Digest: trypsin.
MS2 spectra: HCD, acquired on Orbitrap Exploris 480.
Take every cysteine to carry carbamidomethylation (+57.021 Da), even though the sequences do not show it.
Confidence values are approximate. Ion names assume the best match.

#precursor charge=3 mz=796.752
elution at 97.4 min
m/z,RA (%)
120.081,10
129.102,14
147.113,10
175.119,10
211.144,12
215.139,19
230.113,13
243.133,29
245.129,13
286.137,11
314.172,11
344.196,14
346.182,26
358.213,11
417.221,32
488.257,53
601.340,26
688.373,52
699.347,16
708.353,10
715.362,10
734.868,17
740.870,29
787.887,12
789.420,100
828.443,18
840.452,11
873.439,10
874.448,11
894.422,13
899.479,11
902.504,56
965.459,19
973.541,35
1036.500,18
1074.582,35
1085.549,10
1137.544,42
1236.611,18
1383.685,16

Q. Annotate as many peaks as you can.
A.
* 175.12 = y1
* 346.18 = y3
* 417.22 = y4
* 488.26 = y5
* 601.34 = y6
* 688.37 = y7
* 789.42 = y8
* 902.50 = y9
* 973.54 = y10
* 1074.58 = y11
* 243.13 = b2
* 314.17 = b3
* 715.36 = b7
* 828.44 = b8
* 899.48 = b9
* 1085.55 = b11
* 708.35 = y14-NH3 2+
* 215.14 = a2
* 230.11 = TQ internal

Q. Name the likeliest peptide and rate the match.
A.
* IEASVTNLAGETQTAITSLAAGNR	99%
Probable co-eluting peptide: IPFVTAAMDTVTEAK (2+), giving y1 147.11, b2 211.14, b3 358.21, y8 894.42, y9 965.46, y10 1036.50, y11 1137.54, y12 1236.61, y13 1383.69